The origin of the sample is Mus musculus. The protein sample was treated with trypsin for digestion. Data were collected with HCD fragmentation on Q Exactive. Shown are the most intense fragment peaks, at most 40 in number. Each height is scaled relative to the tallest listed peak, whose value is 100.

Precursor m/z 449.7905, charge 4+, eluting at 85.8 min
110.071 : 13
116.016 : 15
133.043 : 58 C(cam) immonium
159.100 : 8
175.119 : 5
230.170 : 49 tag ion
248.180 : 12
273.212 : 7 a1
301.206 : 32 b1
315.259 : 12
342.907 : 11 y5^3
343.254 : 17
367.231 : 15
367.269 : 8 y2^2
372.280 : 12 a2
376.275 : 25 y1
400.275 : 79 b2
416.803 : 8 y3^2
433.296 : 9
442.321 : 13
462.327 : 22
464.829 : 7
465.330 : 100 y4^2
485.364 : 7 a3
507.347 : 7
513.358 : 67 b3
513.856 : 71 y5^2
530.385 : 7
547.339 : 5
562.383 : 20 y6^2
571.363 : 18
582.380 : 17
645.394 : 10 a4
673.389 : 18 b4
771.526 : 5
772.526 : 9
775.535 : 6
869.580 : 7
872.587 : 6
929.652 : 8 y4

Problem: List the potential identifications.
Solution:
  [TMT6plex]-AVLC[Carbamidomethyl]PPPVK[TMT6plex]K[TMT6plex]	high, 99%

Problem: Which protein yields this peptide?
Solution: Ras-related C3 botulinum toxin substrate 1 (Rac1, P63001), residues 175 to 184; number of other genes with the same peptide: 1.